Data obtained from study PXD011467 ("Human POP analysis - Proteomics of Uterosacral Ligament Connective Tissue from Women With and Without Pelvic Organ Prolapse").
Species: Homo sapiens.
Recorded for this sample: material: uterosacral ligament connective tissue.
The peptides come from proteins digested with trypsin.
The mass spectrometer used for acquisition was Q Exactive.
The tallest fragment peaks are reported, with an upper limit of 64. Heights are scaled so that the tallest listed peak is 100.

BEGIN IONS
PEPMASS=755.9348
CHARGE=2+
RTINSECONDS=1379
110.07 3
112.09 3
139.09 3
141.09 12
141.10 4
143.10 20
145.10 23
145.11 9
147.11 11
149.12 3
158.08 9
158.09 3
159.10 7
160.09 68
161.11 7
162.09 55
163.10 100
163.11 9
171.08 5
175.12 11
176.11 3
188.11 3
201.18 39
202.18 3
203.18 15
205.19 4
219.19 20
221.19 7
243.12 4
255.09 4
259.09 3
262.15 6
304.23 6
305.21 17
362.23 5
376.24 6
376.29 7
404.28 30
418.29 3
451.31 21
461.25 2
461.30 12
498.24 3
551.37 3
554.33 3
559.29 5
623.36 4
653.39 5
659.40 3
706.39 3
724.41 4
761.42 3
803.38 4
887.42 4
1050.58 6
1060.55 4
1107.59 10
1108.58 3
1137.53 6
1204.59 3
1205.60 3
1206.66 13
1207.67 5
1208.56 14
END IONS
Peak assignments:
ion	m/z
y1	451.31
y3	623.36
y4	724.41
y8	1050.58
y9	1107.59
b1	404.28
b2	461.30
b4	659.40
b9	1060.55
y4-H2O	706.39
a1	376.29
intact tag	305.21
Hits:
  [iTRAQ8plex]-VGPTGATGDK[iTRAQ8plex]: 90%
Mods: an iTRAQ 8-plex tag on the N-terminus and an iTRAQ 8-plex tag on K10
Elemental formula: C51[13C]14H111N17[15N]2O21
Theoretical neutral mass: 1509.8612 Da
Precursor mass error: -4.1 ppm
Matched intensity: 17%
Backbone bonds with an ion: 6 of 9
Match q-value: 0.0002
From protein: Collagen alpha-2(V) chain (COL5A2, P05997)
Protein's organism: Homo sapiens
Observed mass: 1509.855 Da
Stretches of unproven order: P3-T4, G5-A6, G8-D9